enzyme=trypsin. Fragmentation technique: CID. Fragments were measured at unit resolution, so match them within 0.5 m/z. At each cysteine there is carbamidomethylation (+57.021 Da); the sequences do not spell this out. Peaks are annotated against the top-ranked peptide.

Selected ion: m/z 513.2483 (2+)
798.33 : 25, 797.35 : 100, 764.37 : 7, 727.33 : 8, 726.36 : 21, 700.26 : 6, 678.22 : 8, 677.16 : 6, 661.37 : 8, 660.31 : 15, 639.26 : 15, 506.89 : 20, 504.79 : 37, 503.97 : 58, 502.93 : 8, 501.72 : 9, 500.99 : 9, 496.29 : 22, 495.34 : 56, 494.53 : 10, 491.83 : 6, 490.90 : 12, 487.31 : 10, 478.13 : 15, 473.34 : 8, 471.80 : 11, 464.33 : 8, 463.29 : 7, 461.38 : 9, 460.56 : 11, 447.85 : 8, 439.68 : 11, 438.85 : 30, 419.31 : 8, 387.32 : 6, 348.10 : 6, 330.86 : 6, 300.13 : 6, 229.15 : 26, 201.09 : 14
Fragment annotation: y3 at 348.10, y6 at 639.26, y7 at 726.36, y8 at 797.35, b2 at 229.15, b3 at 300.13, b4 at 387.32, b7 at 678.22, b7-H2O at 660.31, a2 at 201.09, parent-H2O²⁺ at 503.97, b7-H2O M+1 at 661.37, y7 M+1 at 727.33, y8 M+1 at 798.33
Call: VEASGAYSNK (0.99)
PTMs: none
Intensity explained: 48%
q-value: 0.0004
Measured neutral mass: 1024.482 Da
Stretches of unproven order: V1-E2, G5-Y7, S8-K10